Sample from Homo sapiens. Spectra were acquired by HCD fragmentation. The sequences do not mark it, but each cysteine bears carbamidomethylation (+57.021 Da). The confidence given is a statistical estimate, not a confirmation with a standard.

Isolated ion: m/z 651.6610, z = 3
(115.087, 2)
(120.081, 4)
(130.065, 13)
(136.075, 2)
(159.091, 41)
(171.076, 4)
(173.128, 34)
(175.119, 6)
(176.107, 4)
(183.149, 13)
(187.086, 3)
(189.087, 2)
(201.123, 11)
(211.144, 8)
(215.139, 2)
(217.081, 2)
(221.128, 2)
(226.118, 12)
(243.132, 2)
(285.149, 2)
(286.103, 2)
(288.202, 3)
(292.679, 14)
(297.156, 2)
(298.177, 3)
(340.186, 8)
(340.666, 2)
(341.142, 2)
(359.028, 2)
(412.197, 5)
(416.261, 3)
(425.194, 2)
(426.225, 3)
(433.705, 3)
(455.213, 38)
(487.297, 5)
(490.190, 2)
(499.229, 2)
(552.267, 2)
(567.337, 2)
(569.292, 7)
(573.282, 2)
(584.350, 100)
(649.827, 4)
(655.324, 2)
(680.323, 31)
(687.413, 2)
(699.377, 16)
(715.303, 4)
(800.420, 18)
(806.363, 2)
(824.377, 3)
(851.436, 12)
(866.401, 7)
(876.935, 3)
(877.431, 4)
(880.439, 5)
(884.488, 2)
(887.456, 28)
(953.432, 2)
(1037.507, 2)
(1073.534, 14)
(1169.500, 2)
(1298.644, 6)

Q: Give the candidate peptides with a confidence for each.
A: SLPIEDPQWSTDPAQIR [very high]

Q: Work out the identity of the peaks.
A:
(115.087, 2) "?"
(120.081, 4) "?"
(130.065, 13) "?"
(136.075, 2) "?"
(159.091, 41) "Imm-W"
(171.076, 4) "int ST-H2O"
(173.128, 34) "a2"
(175.119, 6) "y1"
(176.107, 4) "?"
(183.149, 13) "int LP-CO"
(187.086, 3) "?"
(189.087, 2) "int ST"
(201.123, 11) "b2"
(211.144, 8) "int LP"
(215.139, 2) "int IE-CO"
(217.081, 2) "int TD"
(221.128, 2) "?"
(226.118, 12) "int PQ"
(243.132, 2) "int IE"
(285.149, 2) "?"
(286.103, 2) "?"
(288.202, 3) "y2"
(292.679, 14) "y5++"
(297.156, 2) "int PAQ"
(298.177, 3) "b3"
(340.186, 8) "int PIE"
(340.666, 2) "?"
(341.142, 2) "?"
(359.028, 2) "?"
(412.197, 5) "int PQW"
(416.261, 3) "y3"
(425.194, 2) "?"
(426.225, 3) "?"
(433.705, 3) "?"
(455.213, 38) "int PIED"
(487.297, 5) "y4"
(490.190, 2) "int WSTD"
(499.229, 2) "int PQWS"
(552.267, 2) "int PIEDP"
(567.337, 2) "?"
(569.292, 7) "?"
(573.282, 2) "?"
(584.350, 100) "y5"
(649.827, 4) "y11++"
(655.324, 2) "b6"
(680.323, 31) "int PIEDPQ"
(687.413, 2) "?"
(699.377, 16) "y6"
(715.303, 4) "int PQWSTD"
(800.420, 18) "y7"
(806.363, 2) "?"
(824.377, 3) "?"
(851.436, 12) "?"
(866.401, 7) "?"
(876.935, 3) "y15++"
(877.431, 4) "y15++ iso1"
(880.439, 5) "b8"
(884.488, 2) "?"
(887.456, 28) "y8"
(953.432, 2) "?"
(1037.507, 2) "?"
(1073.534, 14) "y9"
(1169.500, 2) "?"
(1298.644, 6) "y11"